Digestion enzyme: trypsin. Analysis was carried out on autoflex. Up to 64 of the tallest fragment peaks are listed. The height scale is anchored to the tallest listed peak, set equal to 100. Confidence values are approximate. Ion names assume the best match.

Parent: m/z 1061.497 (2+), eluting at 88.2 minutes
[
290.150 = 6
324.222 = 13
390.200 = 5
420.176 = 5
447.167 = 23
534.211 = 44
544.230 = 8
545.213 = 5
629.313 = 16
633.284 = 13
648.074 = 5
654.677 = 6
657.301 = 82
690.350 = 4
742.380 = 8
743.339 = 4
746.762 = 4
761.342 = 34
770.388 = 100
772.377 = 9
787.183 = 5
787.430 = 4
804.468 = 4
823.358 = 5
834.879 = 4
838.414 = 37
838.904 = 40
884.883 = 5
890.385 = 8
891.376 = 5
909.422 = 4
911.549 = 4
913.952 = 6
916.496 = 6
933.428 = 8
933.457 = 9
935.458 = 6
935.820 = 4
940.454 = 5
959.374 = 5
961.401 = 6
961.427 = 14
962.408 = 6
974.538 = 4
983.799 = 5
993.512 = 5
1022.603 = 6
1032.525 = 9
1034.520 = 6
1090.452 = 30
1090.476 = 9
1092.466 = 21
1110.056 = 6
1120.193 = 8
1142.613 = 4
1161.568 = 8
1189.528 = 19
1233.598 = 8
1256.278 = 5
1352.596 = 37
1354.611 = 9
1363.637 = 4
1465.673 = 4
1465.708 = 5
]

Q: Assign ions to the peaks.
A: 290.150 -> y(2); 534.211 -> y(4); 633.284 -> y(5); 761.342 -> y(6); 890.385 -> y(7); 961.427 -> y(8); 1090.476 -> y(9); 1189.528 -> y(10); 1352.596 -> y(11); 1465.673 -> y(12); 838.414 -> y(14)++; 940.454 -> y(16)++; 447.167 -> b(4); 544.230 -> b(5); 657.301 -> b(6); 770.388 -> b(7); 933.457 -> b(8); 1032.525 -> b(9); 1161.568 -> b(10); 743.339 -> y(6)-H2O; 629.313 -> a(6)

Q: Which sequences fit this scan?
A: [-17.0265]-QMGFPLIYVEAEQVEDDR
Est. probability: 99%
Other candidates: none